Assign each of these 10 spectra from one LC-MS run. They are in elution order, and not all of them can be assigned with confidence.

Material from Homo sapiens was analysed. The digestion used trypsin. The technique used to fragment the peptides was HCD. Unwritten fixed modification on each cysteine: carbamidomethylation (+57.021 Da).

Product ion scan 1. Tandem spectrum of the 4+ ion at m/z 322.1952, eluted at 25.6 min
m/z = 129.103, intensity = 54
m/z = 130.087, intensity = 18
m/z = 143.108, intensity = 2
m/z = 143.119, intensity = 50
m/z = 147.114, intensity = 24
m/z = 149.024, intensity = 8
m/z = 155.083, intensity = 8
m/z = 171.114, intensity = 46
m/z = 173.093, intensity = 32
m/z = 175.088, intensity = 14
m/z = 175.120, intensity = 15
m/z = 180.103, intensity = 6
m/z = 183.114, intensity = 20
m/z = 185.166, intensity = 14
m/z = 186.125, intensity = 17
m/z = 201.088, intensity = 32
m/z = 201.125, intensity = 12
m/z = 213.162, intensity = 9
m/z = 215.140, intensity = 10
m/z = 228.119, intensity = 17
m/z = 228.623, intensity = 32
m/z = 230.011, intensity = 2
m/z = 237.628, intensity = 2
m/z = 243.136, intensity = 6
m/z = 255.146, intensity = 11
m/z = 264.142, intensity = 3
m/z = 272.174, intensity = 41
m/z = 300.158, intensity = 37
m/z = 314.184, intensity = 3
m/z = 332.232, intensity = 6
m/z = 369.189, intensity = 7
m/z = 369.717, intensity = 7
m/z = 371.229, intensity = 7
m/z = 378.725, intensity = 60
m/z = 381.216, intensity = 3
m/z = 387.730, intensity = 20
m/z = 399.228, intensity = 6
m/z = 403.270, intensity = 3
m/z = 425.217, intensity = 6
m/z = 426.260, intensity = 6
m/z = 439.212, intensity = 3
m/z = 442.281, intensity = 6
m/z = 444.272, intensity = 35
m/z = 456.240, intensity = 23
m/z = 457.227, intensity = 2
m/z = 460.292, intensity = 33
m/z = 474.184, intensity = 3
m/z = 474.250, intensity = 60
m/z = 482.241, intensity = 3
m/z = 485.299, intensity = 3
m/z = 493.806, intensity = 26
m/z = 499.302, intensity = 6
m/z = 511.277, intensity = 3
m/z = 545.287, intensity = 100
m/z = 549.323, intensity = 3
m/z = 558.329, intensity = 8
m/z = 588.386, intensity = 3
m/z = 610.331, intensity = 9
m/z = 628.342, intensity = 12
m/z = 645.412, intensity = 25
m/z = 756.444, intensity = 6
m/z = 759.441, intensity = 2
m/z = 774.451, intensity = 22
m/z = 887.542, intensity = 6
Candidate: VAEVLEGKGAGKK (very strong, 99%)
Precursor error: +9.0 ppm; Bond coverage: 10 of 12; Order not shown by the fragments: V1-A2, G11-K12
Explained peaks: 378.73 y8-H2O^2+, 129.10 y1-H2O, 143.12 a2, 171.11 b2, 300.16 b3, 444.27 y9^2+, 460.29 y5, 173.09 int. AE-CO, 201.09 int. AE, 493.81 y10^2+, 645.41 y7, 147.11 y1, 774.45 y8, 387.73 y8^2+, 130.09 y1-NH3, 186.13 int. GK, 185.17 int. VL-CO, 215.14 int. LE-CO, 213.16 int. VL, 558.33 y11^2+, 371.23 a4, 887.54 y9, 756.44 y8-H2O, 332.23 y3, 243.14 int. LE, 399.23 b4, 549.32 y11-H2O^2+, 381.22 b4-H2O, 314.18 int. GKGA, 485.30 y10-NH3^2+, 588.39 y6, 403.27 y4

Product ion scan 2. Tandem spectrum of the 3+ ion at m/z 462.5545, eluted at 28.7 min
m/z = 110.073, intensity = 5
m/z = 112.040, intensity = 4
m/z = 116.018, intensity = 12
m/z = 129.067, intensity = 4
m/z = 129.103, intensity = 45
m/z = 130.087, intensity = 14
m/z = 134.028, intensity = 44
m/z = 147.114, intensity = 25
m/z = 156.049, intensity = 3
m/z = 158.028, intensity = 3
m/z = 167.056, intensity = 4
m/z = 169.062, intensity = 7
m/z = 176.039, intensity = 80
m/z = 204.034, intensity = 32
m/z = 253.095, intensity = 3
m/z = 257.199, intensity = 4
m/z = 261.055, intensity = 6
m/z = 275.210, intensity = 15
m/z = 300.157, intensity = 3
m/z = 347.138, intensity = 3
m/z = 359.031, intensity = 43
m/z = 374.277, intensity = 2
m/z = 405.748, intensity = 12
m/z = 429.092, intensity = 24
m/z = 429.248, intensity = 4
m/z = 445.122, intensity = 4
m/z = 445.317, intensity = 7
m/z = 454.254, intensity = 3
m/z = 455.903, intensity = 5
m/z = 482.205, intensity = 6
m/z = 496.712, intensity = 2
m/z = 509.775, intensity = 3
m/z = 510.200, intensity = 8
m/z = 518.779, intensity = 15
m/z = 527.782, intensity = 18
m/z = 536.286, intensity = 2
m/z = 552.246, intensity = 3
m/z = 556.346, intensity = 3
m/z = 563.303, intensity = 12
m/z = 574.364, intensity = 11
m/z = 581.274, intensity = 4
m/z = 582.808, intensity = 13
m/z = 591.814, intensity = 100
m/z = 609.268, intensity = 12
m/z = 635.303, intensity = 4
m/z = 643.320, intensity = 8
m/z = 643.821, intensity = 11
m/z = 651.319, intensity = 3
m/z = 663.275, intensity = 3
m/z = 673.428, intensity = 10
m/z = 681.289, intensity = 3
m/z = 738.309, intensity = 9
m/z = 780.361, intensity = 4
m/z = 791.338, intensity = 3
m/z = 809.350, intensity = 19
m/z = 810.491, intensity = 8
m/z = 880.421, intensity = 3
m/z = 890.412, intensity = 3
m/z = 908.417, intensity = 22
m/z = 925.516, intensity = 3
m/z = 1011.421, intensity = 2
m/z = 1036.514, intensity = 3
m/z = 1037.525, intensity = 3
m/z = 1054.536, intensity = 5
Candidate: (carb)-CGAEDHVEAVKK (strong, 90%)
Precursor error: +0.8 ppm; Bond coverage: 11 of 11; Order not shown by the fragments: none
Explained peaks: 591.81 y11^2+, 129.10 y1-H2O, 147.11 y1, 527.78 y9^2+, 275.21 y2, 518.78 y9-H2O^2+, 130.09 y1-NH3, 582.81 y11-H2O^2+, 405.75 y7^2+, 563.30 y10^2+, 574.36 y5, 673.43 y6, 810.49 y7, 445.32 y4, 110.07 immonium H, 257.20 y2-H2O, 1037.53 y9-NH3, 454.25 y8-H2O^2+, 925.52 y8, 300.16 int. VEA, 556.35 y5-H2O, 374.28 y3

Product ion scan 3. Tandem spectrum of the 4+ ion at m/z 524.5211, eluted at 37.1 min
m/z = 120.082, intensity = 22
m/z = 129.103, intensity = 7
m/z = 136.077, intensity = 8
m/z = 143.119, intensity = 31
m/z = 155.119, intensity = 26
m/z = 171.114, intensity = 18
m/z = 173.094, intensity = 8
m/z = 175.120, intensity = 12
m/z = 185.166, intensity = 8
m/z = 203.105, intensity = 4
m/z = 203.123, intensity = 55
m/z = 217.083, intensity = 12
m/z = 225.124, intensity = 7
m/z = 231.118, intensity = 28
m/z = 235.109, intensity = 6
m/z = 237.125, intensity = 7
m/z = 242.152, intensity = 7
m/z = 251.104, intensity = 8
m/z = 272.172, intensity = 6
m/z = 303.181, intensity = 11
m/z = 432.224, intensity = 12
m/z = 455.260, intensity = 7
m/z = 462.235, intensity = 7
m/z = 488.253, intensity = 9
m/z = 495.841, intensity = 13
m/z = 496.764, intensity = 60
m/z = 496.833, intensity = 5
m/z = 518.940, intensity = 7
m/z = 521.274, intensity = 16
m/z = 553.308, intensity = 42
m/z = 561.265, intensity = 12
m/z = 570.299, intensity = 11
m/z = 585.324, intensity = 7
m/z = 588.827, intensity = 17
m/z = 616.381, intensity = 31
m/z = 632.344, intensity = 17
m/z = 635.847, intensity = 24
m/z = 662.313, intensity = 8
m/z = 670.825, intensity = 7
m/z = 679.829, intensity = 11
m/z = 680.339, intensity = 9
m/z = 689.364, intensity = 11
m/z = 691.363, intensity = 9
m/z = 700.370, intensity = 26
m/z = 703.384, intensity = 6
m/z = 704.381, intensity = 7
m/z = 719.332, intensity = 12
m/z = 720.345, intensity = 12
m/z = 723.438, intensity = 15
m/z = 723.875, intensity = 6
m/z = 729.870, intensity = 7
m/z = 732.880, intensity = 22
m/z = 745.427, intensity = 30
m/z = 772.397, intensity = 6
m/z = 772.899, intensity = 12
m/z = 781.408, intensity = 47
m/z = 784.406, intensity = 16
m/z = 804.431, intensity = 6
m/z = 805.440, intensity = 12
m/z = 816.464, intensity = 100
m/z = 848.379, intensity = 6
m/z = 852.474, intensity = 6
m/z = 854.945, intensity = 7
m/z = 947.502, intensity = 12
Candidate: AVTDFPSNSALGQANGHRPR (very strong, 99%)
Precursor error: +9.4 ppm; Bond coverage: 11 of 19; Order not shown by the fragments: A1-V2, T3-D4, G12-R18
Explained peaks: 496.76 y9^2+, 781.41 y15^2+, 553.31 y10^2+, 143.12 a2, 120.08 immonium F, 732.88 y14^2+, 171.11 b2, 588.83 y11^2+, 632.34 y12^2+, 521.27 y15^3+, 772.90 y15-NH3^2+, 175.12 y1, 689.36 y13^2+, 570.30 y16^3+, 488.25 y9-NH3^2+, 854.95 y16^2+, 242.15 int. ALG, 272.17 y2, 772.40 y15-H2O^2+, 723.88 y14-H2O^2+

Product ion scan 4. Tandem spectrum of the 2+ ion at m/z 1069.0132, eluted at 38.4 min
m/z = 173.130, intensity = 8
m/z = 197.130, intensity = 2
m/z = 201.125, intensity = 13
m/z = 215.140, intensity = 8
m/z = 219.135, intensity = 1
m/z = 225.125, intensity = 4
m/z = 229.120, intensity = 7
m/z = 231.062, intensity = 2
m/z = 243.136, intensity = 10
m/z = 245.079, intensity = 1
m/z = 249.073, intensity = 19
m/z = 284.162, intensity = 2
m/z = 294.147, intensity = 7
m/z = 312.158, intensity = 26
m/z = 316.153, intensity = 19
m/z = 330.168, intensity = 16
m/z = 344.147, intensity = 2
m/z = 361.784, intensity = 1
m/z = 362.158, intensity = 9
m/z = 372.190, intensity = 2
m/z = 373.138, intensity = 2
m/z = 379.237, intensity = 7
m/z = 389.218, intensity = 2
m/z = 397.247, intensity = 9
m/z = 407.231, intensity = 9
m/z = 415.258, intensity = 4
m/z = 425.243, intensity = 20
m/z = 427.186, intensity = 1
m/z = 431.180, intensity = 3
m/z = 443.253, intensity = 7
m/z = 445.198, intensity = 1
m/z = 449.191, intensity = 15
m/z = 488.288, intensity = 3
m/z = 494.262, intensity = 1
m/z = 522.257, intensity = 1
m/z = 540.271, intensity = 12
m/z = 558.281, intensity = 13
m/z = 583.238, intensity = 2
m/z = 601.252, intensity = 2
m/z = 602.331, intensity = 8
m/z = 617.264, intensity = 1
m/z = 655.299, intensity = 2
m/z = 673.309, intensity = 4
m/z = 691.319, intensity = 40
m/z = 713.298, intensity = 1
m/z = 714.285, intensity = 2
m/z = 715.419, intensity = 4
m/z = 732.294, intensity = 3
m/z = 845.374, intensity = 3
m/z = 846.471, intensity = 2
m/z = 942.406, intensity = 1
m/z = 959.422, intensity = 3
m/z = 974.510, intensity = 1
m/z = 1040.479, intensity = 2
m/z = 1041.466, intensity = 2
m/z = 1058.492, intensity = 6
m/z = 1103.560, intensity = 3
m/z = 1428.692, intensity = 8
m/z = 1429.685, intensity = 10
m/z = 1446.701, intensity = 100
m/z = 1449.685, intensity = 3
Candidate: GRMSMKEVDEQMLNVQNK (strong, 90%)
Precursor error: -0.3 ppm; Bond coverage: 7 of 17; Order not shown by the fragments: G1-K6, E7-D9, Q11-M12, Q16-K18
Explained peaks: 1446.70 y12, 1429.69 y12-NH3, 1428.69 y12-H2O, 602.33 y5, 715.42 y6, 1103.56 y9, 488.29 y4, 389.22 y3, 344.15 int. EVD, 373.14 int. DEQ, 372.19 y3-NH3, 974.51 y8

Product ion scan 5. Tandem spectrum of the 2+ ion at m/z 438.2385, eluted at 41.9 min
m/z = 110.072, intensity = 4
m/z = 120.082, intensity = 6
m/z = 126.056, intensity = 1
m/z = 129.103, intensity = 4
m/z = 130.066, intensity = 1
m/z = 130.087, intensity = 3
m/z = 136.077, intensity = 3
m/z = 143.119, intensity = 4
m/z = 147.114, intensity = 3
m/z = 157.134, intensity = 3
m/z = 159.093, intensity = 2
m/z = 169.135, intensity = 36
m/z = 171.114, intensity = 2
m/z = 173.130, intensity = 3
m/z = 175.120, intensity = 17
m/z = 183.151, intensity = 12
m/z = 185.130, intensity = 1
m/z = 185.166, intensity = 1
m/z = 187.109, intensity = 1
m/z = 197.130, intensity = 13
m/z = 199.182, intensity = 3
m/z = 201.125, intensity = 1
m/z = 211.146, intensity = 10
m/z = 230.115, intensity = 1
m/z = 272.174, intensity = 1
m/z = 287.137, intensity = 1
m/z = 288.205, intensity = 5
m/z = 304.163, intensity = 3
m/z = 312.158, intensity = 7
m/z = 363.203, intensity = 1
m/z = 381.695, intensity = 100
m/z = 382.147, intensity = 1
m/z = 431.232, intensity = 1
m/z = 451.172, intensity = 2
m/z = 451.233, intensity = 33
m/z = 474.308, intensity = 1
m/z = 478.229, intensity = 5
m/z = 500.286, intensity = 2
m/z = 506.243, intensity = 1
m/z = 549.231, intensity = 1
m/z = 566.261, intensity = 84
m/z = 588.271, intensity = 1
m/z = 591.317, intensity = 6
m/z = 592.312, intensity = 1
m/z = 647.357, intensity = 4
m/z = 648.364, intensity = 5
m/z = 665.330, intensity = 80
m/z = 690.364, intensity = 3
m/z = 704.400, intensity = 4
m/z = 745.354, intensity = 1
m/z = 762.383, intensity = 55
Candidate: LPVDFER (very strong, 99%)
Precursor error: +8.6 ppm; Bond coverage: 6 of 6; Order not shown by the fragments: none
Explained peaks: 381.70 y6^2+, 566.26 y4, 665.33 y5, 762.38 y6, 169.14 int. PV-CO, 451.23 y3, 175.12 y1, 197.13 int. PV, 183.15 a2, 211.15 b2, 312.16 int. PVD, 120.08 immonium F, 304.16 y2, 287.14 y2-NH3, 549.23 y4-NH3, 588.27 int. PVDFE, 745.35 y6-NH3

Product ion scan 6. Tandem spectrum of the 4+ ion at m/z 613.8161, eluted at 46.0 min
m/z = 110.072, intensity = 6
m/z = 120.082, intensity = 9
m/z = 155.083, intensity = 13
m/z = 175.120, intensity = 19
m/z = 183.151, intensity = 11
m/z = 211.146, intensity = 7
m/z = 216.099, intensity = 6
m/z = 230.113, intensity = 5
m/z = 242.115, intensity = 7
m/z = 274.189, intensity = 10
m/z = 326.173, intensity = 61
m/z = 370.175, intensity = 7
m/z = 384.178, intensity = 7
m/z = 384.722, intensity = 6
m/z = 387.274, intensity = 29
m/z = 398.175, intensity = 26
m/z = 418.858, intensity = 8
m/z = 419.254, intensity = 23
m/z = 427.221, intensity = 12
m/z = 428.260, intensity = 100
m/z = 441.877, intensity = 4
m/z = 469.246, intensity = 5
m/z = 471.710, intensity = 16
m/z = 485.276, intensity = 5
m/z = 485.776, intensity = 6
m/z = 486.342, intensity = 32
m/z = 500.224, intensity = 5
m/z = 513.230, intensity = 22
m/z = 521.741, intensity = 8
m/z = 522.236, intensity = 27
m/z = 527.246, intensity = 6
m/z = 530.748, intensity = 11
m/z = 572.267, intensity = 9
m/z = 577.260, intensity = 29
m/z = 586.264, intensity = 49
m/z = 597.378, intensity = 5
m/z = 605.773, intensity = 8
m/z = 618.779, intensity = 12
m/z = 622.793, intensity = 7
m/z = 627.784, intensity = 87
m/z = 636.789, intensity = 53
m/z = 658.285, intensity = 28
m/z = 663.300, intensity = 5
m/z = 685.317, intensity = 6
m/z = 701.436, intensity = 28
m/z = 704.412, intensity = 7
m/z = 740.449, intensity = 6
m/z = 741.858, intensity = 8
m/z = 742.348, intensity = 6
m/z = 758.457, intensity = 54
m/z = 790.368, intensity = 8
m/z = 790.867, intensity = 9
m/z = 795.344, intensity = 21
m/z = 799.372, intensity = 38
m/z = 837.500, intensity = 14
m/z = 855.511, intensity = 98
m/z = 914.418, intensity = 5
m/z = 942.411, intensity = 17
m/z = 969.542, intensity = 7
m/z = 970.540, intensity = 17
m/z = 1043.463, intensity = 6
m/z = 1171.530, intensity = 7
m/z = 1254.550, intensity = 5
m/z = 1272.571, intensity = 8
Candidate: RGEQ(deam)ADHFTQTPLDPGSQVLVR (very strong, 99%)
Precursor error: +8.6 ppm; Bond coverage: 15 of 21; Order not shown by the fragments: R1-D6, S17-Q18
Explained peaks: 428.26 y8^2+, 855.51 y8, 627.78 b11-H2O^2+, 326.17 int. PLD, 758.46 y7, 636.79 b11^2+, 586.26 b10^2+, 799.37 b14^2+, 486.34 y4, 387.27 y3, 577.26 b10-H2O^2+, 701.44 y6, 658.29 b6, 522.24 b9^2+, 398.18 b7^2+, 419.25 y8-H2O^2+, 513.23 b9-H2O^2+, 795.34 b7, 175.12 y1, 942.41 b8, 970.54 y9, 471.71 b8^2+, 837.50 y8-H2O, 155.08 int. PG, 427.22 int. TPLD, 183.15 int. PL-CO, 274.19 y2, 120.08 immonium F, 790.87 b14-H2O^2+ iso1, 790.37 b14-H2O^2+, 1272.57 b11, 741.86 b13^2+, 370.18 int. PGSQ, 242.12 int. PGS, 1171.53 b10, 211.15 int. PL, 685.32 b12^2+, 485.78 y9^2+, 110.07 immonium H, 216.10 int. SQ, 1043.46 b9, 740.45 y7-H2O, 914.42 a8, 1254.55 b11-H2O, 469.25 int. PGSQV, 597.38 y5-NH3

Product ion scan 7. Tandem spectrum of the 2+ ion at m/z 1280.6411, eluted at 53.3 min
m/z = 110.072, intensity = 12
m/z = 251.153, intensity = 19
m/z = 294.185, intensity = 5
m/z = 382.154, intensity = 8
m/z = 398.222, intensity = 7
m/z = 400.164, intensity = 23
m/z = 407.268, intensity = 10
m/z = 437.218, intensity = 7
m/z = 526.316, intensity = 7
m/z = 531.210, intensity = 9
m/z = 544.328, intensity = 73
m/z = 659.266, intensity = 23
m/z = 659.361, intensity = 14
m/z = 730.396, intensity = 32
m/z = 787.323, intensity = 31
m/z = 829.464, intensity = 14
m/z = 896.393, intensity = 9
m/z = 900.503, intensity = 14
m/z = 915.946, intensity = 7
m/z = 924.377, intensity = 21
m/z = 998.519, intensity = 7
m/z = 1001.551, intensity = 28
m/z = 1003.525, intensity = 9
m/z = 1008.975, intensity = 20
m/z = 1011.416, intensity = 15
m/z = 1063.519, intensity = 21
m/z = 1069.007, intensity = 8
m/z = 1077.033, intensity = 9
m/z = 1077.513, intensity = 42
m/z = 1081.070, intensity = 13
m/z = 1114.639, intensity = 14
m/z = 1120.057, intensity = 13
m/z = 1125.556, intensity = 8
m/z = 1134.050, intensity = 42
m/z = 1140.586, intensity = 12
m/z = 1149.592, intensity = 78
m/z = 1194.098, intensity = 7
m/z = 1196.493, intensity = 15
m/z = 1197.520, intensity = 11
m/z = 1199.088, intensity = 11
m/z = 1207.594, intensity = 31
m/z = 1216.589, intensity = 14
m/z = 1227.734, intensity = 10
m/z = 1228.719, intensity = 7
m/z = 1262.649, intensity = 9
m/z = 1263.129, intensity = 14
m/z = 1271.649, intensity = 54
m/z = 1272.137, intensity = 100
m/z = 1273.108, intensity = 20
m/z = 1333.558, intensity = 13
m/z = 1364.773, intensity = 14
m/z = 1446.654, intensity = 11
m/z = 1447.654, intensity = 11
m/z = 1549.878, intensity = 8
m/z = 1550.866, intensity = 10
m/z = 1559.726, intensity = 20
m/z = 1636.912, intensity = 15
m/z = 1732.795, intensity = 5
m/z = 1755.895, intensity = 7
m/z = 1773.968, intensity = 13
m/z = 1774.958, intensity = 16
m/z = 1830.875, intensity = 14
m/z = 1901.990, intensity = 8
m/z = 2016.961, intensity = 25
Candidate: FDHMQQHSGQHLITAVADHLFK (very strong, 99%)
Precursor error: +9.2 ppm; Bond coverage: 19 of 21; Order not shown by the fragments: F1-D2, G9-Q10
Explained peaks: 1272.14 precursor-NH3^2+, 1149.59 y20^2+, 544.33 y4, 1271.65 precursor-H2O^2+, 1077.51 b19^2+, 1134.05 b20^2+, 730.40 y6, 787.32 b6, 1207.59 b21^2+, 1001.55 y9, 2016.96 b18, 400.16 b3, 659.27 b5, 924.38 b7, 1008.98 b18^2+, 1559.73 b13, 251.15 int. HL, 1774.96 y16 iso1, 1011.42 b8, 1636.91 y15, 1196.49 b10, 1114.64 y10, 829.46 y7, 659.36 y5, 1364.77 y12, 900.50 y8, 1830.88 b16, 1081.07 y19^2+, 1333.56 b11, 1773.97 y16, 110.07 immonium H, 1140.59 y20-H2O^2+, 1199.09 b21-NH3^2+, 1447.65 b12 iso1, 1446.65 b12, 407.27 y3, 1227.73 y11, 896.39 a7, 531.21 b4, 382.15 b3-H2O, 1901.99 y17, 1549.88 y14, 1125.56 b20-NH3^2+, 1069.01 b19-NH3^2+, 398.22 int. HLF, 915.95 b16^2+, 437.22 int. ADHL, 526.32 y4-H2O, 294.19 y2

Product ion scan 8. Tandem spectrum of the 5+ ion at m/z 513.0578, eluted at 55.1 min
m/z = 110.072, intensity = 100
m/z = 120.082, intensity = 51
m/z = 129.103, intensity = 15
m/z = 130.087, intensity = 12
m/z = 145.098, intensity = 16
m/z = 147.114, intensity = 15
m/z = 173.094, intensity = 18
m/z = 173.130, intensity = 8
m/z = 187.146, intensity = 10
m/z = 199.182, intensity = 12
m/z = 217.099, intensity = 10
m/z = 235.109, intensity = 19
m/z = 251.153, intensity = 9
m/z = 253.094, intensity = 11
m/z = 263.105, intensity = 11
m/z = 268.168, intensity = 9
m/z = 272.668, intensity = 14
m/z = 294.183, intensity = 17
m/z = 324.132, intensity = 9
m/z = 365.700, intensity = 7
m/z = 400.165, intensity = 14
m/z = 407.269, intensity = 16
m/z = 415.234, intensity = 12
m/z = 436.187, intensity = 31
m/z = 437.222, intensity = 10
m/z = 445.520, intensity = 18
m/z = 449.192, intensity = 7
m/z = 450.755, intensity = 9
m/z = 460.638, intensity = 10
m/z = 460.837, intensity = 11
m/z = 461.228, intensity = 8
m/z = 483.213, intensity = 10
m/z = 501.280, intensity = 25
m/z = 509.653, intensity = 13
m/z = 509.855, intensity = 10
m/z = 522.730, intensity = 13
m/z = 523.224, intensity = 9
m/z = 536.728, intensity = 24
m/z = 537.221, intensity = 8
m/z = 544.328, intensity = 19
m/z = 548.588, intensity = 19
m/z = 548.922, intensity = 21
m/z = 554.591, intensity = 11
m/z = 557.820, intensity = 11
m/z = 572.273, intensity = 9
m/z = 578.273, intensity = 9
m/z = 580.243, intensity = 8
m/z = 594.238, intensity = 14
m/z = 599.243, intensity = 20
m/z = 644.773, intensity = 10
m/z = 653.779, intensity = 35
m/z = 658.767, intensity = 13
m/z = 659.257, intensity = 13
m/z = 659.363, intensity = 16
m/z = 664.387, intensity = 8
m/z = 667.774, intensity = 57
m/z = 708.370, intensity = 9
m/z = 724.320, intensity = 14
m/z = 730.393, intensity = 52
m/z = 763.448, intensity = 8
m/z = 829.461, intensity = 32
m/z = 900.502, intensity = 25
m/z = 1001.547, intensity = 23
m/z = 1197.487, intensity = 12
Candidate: FDHMQQ(deam)HSGQHLITAVADHLFK (weak, 45%) / FDHMQQHSGQ(deam)HLITAVADHLFK (very weak, 35%) / FDHMQ(deam)QHSGQHLITAVADHLFK (very weak, 15%)
Explained peaks for the first candidate: 110.07 immonium H, 667.77 b11^2+, 730.39 y6, 120.08 immonium F, 829.46 y7, 900.50 y8, 501.28 y9^2+, 1001.55 y9, 599.24 b10^2+, 235.11 a2, 544.33 y4, 445.52 b11^3+, 173.09 int. TA, 294.18 y2, 659.36 y5, 145.10 int. TA-CO, 407.27 y3, 147.11 y1, 129.10 y1-H2O, 724.32 b12^2+, 272.67 y4^2+, 400.17 b3, 658.77 b11-H2O^2+, 509.65 precursor-NH3^5+, 659.26 b5, 415.23 y7^2+, 130.09 y1-NH3, 1197.49 b10, 253.09 int. DH, 263.11 b2, 460.84 y20^5+ iso1, 557.82 y10^2+, 554.59 b14^3+, 483.21 b12^3+, 460.64 y20^5+, 509.86 precursor-NH3^5+ iso1, 450.76 y8^2+, 251.15 int. HL, 324.13 int. ADH, 578.27 b15^3+, 365.70 y6^2+

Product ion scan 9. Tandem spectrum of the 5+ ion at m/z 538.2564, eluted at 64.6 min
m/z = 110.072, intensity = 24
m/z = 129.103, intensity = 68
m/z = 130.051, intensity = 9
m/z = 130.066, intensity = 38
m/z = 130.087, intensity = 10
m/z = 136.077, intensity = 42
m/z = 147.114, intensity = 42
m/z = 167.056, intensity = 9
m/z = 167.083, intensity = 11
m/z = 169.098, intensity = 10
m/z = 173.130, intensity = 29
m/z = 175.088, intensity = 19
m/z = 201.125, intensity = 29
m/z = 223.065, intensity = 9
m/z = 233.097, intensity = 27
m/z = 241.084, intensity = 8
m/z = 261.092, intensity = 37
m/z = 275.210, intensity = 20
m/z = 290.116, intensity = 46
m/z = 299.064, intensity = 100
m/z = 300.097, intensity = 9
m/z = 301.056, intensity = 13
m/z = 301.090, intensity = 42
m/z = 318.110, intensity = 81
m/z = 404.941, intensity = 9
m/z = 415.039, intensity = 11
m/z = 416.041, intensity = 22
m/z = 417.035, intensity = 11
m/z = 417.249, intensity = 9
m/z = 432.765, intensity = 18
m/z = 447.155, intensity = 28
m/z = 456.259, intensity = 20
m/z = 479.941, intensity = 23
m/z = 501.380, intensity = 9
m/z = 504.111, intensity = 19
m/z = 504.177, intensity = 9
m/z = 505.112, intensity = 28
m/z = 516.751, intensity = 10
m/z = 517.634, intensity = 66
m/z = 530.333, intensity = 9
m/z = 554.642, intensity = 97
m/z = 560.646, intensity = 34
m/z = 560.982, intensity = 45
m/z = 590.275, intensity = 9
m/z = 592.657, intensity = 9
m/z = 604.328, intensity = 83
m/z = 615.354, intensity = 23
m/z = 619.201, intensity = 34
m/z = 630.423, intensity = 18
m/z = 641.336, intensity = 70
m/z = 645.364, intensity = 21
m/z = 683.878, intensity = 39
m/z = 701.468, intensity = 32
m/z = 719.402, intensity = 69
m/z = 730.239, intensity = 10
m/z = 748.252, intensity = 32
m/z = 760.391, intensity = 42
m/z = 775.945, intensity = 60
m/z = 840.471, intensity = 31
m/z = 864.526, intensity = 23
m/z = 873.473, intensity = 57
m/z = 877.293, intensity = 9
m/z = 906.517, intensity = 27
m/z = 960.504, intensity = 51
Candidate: DW(ox)EGDEEMELAHVEHYAELLKK (very strong, 99%)
Precursor error: +8.7 ppm; Bond coverage: 17 of 21; Order not shown by the fragments: D1-W2, V13-H15
Explained peaks: 604.33 y15^3+, 318.11 b2, 719.40 y12^2+, 129.10 y1-H2O, 517.63 y13^3+, 775.95 y13^2+, 290.12 a2, 560.98 y14^3+ iso1, 136.08 immonium Y, 147.11 y1, 683.88 y11^2+, 261.09 int. EM, 560.65 y14^3+, 619.20 b5, 701.47 y6, 748.25 b6, 840.47 y14^2+, 447.16 b3, 233.10 int. EM-CO, 110.07 immonium H, 479.94 y12^3+, 615.35 y10^2+, 864.53 y7, 456.26 y11^3+, 275.21 y2, 630.42 y5, 432.77 y7^2+, 730.24 b6-H2O, 130.09 y1-NH3, 501.38 y4, 877.29 b7, 504.18 b4, 300.10 b2-H2O

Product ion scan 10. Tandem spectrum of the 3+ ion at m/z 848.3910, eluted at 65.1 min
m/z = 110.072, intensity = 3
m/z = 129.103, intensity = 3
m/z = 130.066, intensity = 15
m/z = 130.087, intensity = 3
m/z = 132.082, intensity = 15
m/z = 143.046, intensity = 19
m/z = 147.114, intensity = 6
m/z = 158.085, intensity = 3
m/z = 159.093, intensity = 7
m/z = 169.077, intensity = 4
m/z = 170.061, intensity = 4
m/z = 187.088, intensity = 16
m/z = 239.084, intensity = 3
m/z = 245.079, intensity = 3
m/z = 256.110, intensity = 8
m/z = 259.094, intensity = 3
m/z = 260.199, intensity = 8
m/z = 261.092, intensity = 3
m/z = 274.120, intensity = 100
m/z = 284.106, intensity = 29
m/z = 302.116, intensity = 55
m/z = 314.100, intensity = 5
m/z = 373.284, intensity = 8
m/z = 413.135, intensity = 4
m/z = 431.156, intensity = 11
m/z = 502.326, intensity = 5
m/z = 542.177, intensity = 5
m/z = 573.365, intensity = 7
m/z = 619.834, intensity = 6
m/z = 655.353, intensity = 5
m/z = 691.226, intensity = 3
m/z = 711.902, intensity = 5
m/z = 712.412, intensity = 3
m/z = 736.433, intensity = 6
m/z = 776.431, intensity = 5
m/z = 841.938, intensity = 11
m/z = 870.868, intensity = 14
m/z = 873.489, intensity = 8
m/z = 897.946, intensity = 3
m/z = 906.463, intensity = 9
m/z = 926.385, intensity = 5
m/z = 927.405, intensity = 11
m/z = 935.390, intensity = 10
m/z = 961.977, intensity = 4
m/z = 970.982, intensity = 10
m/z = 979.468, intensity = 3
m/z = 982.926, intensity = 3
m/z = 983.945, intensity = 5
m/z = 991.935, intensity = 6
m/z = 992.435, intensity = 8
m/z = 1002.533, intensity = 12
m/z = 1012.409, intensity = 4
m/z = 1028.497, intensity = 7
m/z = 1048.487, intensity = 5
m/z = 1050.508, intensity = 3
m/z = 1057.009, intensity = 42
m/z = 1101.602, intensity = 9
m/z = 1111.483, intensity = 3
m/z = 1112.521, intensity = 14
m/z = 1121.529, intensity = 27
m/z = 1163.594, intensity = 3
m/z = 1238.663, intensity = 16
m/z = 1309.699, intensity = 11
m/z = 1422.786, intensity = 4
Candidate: DWEGDEEMELAHVEHYAELLK (very strong, 99%)
Precursor error: +7.4 ppm; Bond coverage: 18 of 20; Order not shown by the fragments: D1-W2, M8-E9
Explained peaks: 274.12 a2, 302.12 b2, 1057.01 y18^2+, 284.11 b2-H2O, 1121.53 y19^2+, 1238.66 y10, 1112.52 y19-H2O^2+, 1002.53 y8, 1309.70 y11, 841.94 y14^2+, 431.16 b3, 970.98 y16^2+, 906.46 y15^2+, 1101.60 y9, 260.20 y2, 873.49 y7, 373.28 y3, 573.37 y5, 159.09 immonium W, 1028.50 y17^2+, 736.43 y6, 147.11 y1, 619.83 y10^2+, 711.90 y12^2+, 655.35 y11^2+, 502.33 y4, 1048.49 y18-NH3^2+, 1422.79 y12, 961.98 y16-H2O^2+, 1012.41 b17-H2O^2+, 259.09 int. EE, 261.09 int. EM, 129.10 y1-H2O, 245.08 int. DE, 110.07 immonium H, 897.95 y15-NH3^2+, 130.09 y1-NH3